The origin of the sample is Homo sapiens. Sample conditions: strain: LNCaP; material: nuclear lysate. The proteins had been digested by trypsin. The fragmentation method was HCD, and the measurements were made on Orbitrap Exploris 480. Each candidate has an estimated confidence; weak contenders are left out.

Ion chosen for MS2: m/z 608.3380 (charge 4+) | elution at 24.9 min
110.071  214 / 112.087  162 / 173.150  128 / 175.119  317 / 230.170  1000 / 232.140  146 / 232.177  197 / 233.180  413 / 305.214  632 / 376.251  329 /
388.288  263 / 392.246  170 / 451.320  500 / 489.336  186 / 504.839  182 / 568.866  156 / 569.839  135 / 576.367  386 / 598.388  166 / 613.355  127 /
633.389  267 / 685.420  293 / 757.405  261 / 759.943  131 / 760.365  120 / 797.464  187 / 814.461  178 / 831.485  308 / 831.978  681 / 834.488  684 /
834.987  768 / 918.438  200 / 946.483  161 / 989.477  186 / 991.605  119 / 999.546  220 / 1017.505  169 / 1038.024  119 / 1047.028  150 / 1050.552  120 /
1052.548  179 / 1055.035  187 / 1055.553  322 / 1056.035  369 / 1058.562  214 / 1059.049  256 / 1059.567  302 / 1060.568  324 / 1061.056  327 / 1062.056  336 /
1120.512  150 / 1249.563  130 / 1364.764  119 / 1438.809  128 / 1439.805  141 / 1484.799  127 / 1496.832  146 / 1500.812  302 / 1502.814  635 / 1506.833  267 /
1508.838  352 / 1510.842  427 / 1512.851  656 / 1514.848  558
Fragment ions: no assignments
Leading candidate: none found
Neutral mass: 2429.323 Da